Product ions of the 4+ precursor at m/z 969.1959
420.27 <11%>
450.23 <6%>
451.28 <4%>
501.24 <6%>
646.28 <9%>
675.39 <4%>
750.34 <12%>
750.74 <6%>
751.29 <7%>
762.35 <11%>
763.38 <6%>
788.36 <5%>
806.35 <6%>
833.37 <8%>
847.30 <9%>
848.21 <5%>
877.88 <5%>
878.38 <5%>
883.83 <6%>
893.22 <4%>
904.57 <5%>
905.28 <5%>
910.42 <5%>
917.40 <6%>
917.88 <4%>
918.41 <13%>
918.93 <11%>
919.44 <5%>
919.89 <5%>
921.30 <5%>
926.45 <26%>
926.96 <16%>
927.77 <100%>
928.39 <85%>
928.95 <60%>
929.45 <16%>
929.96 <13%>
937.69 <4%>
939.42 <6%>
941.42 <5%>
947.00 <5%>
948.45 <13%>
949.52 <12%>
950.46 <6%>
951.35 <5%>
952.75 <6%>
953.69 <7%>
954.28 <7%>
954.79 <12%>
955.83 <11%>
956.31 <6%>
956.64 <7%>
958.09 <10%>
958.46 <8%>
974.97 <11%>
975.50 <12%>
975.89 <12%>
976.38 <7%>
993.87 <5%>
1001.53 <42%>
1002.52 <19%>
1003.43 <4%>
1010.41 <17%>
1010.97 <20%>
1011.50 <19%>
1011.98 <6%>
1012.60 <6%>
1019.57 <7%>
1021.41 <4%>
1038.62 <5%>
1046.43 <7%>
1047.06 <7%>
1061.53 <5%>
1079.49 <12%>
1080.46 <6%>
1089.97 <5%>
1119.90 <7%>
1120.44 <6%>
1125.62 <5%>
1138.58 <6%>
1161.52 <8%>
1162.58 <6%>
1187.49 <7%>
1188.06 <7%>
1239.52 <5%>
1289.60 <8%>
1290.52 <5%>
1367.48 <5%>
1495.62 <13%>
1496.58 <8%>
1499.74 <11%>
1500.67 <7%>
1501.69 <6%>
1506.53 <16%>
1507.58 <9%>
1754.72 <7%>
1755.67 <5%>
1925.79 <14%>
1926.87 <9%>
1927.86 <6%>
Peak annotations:
675.39  y6
762.35  y7 +S
833.37  y8 +A
904.57  y9 +A
1001.53  y10 +P
501.24  y10^2
1161.52  y11 +C[Carbamidomethyl]
1289.60  y13 +GA
1499.74  y15 +PL
750.34  y15^2
877.88  y18^2 +PGT
926.45  y19^2 +P
974.97  y20^2 +P
1010.97  y21^2 +A
420.27  b1 +[TMTpro]-D
646.28  b3 +PE
806.35  b4 +C[Carbamidomethyl]
1079.49  b6 +SW
1239.52  b7 +C[Carbamidomethyl]
1367.48  b8 +Q
1495.62  b10 +GA
927.77  b13^2 +C[Carbamidomethyl]QA
1925.79  b14 +A
1188.06  b19^2
788.36  b4-18
1061.53  b6-18
763.38  y7 M+1
1002.52  y10 M+1
1080.46  b6 M+1
1162.58  y11 M+1
1290.52  y13 M+1
1496.58  b10 M+1
1500.67  y15 M+1
1926.87  b14 M+1
ID: [TMTpro]-DPEC[Carbamidomethyl]SWC[Carbamidomethyl]QGAC[Carbamidomethyl]QAAPPPGTPLGAC[Carbamidomethyl]PAASC[Carbamidomethyl]LGLGR (99%)
Molecular formula: C155[13C]7H254N46[15N]2O52S5
Theoretical neutral mass: 3872.7486 Da
Precursor error: +1.5 ppm
Bond coverage: 19 of 33
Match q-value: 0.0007
Precursor neutral mass: 3872.754 Da
Stretches of unproven order: P2-E3, S5-W6, G9-A10, C11-A13, P17-T19, P20-L21, G22-A23, C29-R34

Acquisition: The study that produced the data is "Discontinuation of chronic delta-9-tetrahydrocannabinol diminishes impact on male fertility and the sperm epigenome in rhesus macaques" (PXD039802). Material from Macaca mulatta was analysed. Digestion: trypsin. Data acquired on Orbitrap Fusion. Expect fragment mass errors of up to 0.5 m/z.